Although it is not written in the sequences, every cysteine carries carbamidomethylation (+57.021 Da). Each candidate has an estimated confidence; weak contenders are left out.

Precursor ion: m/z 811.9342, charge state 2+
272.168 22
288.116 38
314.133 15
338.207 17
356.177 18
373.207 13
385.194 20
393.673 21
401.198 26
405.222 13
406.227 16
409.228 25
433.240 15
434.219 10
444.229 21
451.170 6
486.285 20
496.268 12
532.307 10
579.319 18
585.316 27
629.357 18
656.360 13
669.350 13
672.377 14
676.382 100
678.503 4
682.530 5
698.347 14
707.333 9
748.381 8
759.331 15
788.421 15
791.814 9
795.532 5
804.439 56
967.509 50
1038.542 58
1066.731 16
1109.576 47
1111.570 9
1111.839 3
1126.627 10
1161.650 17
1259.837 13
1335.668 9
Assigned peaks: 272.168 (y2 +PR), 409.228 (y3 +H), 579.319 (y5 +AV), 676.382 (y6 +P), 804.439 (y7 +Q), 967.509 (y8 +Y), 1038.542 (y9 +A), 1109.576 (y10 +A), 288.116 (b3 +SAE), 401.198 (b4 +I), 585.316 (b6 +LA), 656.360 (b7 +A), 496.268 (b5-H2O), 373.207 (a4), 405.222 (internal-PAVH)
Best hit: SAEILAAYQPAVHPR, 0.99
PTMs: none
Formula: C73H115N21O21
Matched intensity: 57%
Bonds covered: 10 of 14
From protein: Chloride intracellular channel protein 3 (Clic3, Q9D7P7)
Position in protein: 223-237
Organism: Mus musculus
Specificity: one end was not made by the enzyme
Residues the ladder does not order: S1-E3, A11-V12, P14-R15

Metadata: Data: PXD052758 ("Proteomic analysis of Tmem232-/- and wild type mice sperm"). Organism(s): Mus musculus. Experimental condition: material: sperm from caudal epididymis; time: 8 weeks old; multiplexed genotypes: Tmem232 knockout and wild type. The peptides result from digestion with trypsin. Analysis was carried out on timsTOF Pro. Peaks come from MaxQuant's processed lists, in which most multiply charged fragments are given as 1+.